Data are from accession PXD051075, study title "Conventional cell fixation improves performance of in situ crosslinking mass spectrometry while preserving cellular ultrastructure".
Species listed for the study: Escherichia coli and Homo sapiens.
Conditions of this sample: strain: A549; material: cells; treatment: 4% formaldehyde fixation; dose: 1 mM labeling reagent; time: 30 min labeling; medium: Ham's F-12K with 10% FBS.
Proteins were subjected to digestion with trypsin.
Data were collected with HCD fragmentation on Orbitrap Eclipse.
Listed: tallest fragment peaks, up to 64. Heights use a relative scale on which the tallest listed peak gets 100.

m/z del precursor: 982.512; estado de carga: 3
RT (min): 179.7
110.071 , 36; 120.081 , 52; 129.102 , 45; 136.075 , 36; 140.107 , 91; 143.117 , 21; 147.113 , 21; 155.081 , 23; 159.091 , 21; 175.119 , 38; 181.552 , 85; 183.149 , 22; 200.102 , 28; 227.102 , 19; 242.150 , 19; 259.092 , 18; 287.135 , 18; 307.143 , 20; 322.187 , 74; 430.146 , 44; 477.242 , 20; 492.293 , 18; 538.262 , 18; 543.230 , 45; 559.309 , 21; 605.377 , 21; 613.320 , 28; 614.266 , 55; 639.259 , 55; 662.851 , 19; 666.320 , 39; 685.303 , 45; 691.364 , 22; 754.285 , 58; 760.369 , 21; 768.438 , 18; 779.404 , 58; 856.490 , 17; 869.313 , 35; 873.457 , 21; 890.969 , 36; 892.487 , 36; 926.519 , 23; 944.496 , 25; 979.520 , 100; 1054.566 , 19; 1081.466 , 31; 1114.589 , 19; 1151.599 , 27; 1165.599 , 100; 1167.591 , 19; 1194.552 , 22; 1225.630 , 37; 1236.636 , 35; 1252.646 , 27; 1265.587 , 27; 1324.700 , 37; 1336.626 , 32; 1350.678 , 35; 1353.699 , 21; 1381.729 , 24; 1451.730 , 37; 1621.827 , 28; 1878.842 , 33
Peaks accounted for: y1+ +R = 175.12; y2+ +F = 322.19; y4+ +TD = 538.26; y5+ +Q = 666.32; y6+ +I = 779.40; y7+ +I = 892.49; y8+ +S = 979.52; y9+ +W = 1165.60; y10+ +A = 1236.64; y11+ +N = 1350.68; y12+ +T = 1451.73; y14+ +GL = 1621.83; b2+ +K(+56.03)G = 242.15; b4+ +LH = 492.29; b5+ +L = 605.38; b6+ +Y = 768.44; b9+ +GTQ = 1054.57; b11+ +GN = 1225.63; b11++ = 613.32; b12+ +V = 1324.70; b12++ = 662.85; b13+ +G = 1381.73; b13++ = 691.36; b17++ = 890.97; int(GTQ) = 287.14; immonium H = 110.07; immonium F = 120.08; immonium Y = 136.08; immonium W = 159.09
Rank 1: K(+56.03)GLHLYGTQGNVGLTNAWSIIQTDFR
Confidence: 0.75
Next best: (+56.03)-KGLHLYGTQGNVGLTNAWSIIQTDFR 0.10; none of these 0.15
The fragments leave the site open.
From protein: Tetraspanin-4 (TSPAN4, O14817)
Protein positions: 121-146
Taxon: Homo sapiens
Precursor neutral mass: 2944.514 Da